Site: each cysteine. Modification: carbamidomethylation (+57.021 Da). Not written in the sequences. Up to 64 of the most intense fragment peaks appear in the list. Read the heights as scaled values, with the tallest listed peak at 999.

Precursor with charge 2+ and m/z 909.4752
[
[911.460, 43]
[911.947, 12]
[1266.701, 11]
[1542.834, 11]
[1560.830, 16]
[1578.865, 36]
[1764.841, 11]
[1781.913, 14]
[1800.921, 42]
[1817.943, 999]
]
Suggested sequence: QEPS[Dehydrated]QGTTTFAVTSILR 0.20 or QE[Dehydrated]PSQGTTTFAVTSILR 0.10
Precursor neutral mass: 1816.936 Da
Peaks accounted for, assuming the first:
| m/z | ion |
|---|---|
| 1266.701 | y12 |
| 1542.834 | y15-H2O |
| 1560.830 | y15 |
| 1817.943 | precursor |

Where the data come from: The biological material was derived from Homo sapiens. Digestion of the proteins employed trypsin. The spectra were recorded on maXis.